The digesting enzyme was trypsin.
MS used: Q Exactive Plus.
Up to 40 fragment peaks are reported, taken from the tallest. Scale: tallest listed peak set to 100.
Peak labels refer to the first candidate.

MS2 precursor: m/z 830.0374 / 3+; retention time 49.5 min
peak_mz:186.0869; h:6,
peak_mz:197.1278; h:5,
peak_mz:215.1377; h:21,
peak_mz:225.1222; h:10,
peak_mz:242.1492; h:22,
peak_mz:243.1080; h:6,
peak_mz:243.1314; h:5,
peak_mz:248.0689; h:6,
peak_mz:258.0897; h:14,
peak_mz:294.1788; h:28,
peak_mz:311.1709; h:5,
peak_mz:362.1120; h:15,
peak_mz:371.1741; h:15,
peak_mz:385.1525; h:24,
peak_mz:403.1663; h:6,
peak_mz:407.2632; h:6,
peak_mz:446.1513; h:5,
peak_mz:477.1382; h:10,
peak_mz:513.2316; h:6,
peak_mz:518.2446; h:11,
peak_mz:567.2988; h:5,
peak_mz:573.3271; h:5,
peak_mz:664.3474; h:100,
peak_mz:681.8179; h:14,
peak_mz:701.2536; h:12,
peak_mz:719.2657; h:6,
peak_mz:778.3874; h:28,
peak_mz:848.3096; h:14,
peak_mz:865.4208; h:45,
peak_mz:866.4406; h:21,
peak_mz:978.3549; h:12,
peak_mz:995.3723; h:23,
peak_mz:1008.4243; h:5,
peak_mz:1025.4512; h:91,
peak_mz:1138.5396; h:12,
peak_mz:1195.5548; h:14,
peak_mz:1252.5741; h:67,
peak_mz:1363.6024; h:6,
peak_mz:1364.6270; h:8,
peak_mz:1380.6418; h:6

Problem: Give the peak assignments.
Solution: 664.3474 [y5+], 1025.4512 [y8+], 1252.5741 [y11+], 865.4208 [y7+], 294.1788 [y2+], 778.3874 [y6+], 385.1525 [b3-H2O+], 995.3723 [b8+], 242.1492 [internal LQ], 215.1377 [a2+], 362.1120 [internal C[Carbamidomethyl]SN], 371.1741 [internal PC[Carbamidomethyl]L], 258.0897 [internal PC[Carbamidomethyl]], 681.8179 [y12-H2O++], 848.3096 [b7+], 1195.5548 [y10+], 701.2536 [b6-H2O+], 978.3549 [b8-NH3+], 1138.5396 [y9+], 518.2446 [internal PC[Carbamidomethyl]LF], 225.1222 [b2-H2O+], 477.1382 [internal C[Carbamidomethyl]SND], 407.2632 [y3+], 1363.6024 [y12-NH3+], 513.2316 [y8++], 248.0689 [internal C[Carbamidomethyl]S], 1380.6418 [y12+], 719.2657 [b6+], 403.1663 [b3+], 243.1080 [internal QGG], 186.0869 [internal QG], 1008.4243 [y8-NH3+], 567.2988 [y4+], 243.1314 [b2+], 446.1513 [internal SNDE]

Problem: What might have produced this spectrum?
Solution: ELC[Carbamidomethyl]SNDEFLQGGIC[Carbamidomethyl]SNPC[Carbamidomethyl]LFK (prob. 0.99)

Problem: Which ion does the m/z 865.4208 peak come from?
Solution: m/z 865.4208 = y7+; the last 7 residues (SNPCLFK), charge 1+.

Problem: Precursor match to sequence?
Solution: Against the calculated m/z of 830.0362, the error is +1.4 ppm.

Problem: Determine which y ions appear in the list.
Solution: y2, y3, y4, y5, y6, y7, y8, y9, y10, y11 and y12.

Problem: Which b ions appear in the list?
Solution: b2, b3, b6, b7 and b8.